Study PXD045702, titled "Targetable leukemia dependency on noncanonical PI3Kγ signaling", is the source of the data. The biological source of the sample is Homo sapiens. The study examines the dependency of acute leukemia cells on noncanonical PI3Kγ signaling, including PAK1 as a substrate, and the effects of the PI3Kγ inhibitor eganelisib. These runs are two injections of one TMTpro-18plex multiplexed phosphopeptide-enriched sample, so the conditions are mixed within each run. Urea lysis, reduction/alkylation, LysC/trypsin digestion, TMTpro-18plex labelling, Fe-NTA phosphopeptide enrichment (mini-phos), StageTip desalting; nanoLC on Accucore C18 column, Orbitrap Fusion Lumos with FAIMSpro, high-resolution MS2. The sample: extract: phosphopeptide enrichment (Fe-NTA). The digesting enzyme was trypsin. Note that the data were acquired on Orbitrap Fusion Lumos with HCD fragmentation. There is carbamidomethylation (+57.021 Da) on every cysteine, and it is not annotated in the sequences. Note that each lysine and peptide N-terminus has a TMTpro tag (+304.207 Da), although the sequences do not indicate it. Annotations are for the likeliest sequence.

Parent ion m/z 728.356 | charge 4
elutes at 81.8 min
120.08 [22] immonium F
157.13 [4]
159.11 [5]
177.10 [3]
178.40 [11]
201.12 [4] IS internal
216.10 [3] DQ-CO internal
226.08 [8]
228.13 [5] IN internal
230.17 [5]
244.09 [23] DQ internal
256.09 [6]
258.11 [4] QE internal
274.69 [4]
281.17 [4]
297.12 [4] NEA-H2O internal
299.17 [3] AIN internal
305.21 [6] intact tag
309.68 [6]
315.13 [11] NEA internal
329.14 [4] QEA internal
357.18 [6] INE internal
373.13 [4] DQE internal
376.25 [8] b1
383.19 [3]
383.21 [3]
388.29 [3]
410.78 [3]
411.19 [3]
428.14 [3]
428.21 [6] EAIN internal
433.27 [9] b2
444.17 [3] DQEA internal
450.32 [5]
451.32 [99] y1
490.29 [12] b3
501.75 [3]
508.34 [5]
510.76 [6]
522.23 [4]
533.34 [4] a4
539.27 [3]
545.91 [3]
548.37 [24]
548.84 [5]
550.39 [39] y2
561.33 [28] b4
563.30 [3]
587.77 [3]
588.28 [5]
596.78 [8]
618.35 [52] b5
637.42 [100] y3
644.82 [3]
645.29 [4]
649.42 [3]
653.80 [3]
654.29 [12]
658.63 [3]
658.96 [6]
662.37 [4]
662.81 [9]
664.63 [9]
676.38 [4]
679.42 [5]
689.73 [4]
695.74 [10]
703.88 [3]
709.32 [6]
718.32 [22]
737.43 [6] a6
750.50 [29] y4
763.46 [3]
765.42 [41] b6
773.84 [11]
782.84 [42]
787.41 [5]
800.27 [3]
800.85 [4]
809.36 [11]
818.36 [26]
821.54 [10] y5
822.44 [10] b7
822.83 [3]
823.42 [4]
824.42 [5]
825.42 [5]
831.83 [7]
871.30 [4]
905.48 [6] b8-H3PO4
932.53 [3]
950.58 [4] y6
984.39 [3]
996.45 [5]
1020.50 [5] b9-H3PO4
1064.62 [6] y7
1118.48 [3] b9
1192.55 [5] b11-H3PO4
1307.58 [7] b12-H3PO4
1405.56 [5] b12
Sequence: AGGAGFGT[+79.9663]DGDDQEAINEAISVK 0.99
PTMs: phosphorylation on T8; Protein: NAD-dependent protein deacetylase sirtuin-1 (SIRT1, Q96EB6); Species: Homo sapiens